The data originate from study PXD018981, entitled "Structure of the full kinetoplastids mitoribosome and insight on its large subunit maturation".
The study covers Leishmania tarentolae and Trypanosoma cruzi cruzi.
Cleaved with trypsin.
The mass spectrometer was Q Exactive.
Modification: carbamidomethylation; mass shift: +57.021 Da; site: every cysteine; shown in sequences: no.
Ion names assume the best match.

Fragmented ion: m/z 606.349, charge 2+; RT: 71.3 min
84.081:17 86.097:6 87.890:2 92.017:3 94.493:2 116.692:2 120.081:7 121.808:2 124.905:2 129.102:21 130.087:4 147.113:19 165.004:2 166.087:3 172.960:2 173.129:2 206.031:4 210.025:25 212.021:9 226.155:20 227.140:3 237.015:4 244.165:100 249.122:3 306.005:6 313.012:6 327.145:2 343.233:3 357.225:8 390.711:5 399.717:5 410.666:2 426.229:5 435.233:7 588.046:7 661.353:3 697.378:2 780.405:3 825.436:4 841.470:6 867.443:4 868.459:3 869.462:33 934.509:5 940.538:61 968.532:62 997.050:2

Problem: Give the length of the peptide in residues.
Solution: 11 amino acid residues.

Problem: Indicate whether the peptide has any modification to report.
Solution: Negative.

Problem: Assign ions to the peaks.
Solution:
147.113: y1 +K
244.165: y2 +P
343.233: y3 +V
357.225: b3 +SLR
697.378: b6 +PWG
399.717: b7^2+ +T
869.462: b8 +A
435.233: b8^2+
968.532: b9 +V
129.102: y1-H2O
130.087: y1-NH3
226.155: y2-H2O
227.140: y2-NH3
390.711: b7-H2O^2+
426.229: b8-H2O^2+
173.129: a2
841.470: a8
940.538: a9
84.081: imm. K-NH3
86.097: imm. L/I

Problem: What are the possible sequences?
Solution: SLRPWGTAVPK
Estimated confidence: 99%